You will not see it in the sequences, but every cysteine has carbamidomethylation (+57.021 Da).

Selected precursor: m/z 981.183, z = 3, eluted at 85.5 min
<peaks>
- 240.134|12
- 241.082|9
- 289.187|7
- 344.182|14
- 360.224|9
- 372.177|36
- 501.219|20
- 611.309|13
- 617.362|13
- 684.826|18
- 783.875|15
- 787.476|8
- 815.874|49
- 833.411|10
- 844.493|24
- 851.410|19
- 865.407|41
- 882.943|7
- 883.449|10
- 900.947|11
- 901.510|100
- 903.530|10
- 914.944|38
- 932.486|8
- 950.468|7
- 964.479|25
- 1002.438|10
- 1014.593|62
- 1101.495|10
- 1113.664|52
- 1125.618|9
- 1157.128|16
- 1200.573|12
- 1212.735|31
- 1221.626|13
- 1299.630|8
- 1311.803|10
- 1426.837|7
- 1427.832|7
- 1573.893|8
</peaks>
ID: (+42.01)-TDLEKPSITGHM(+15.99)FDVVVIGGGISGLAAAK (99%)
Elemental formula: C130H213N33O42S | Calculated mass: 2940.5267 Da | Matched intensity: 78% | Cleavages seen: 16 of 28 | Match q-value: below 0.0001 | Protein match: Amine oxidase [flavin-containing] A (Maoa, Q64133) | Residues: 2-30 | Taxon: Mus musculus | Neutral mass: 2940.527 Da | Order taken from the database: T1-L3, P6-H11, G21-I22, S23-L25, A27-K29
Identified fragments: b2-H2O 241.08, y3 289.19, a3 344.18, y4 360.22, b3 372.18, b4 501.22, b11²⁺ 611.31, y7 617.36, b12²⁺ 684.83, y9 787.48, b14²⁺ 815.87, y10 844.49, b15²⁺ 865.41, y11 901.51, b16²⁺ 914.94, b17²⁺ 964.48, y12 1014.59, y13 1113.66, y24²⁺ 1157.13, y14 1212.74, y15 1311.80, y16 1426.84, y16 iso1 1427.83, y17 1573.89

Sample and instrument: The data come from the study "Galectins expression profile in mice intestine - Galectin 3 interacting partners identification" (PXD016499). This sample is of Mus musculus origin. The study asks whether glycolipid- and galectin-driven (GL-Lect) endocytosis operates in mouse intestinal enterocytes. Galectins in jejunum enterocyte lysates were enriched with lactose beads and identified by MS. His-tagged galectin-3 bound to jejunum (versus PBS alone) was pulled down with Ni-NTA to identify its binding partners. Sample details: strain: C57BL/6; material: jejunum enterocytes. Protease used: trypsin. Fragmentation used: HCD.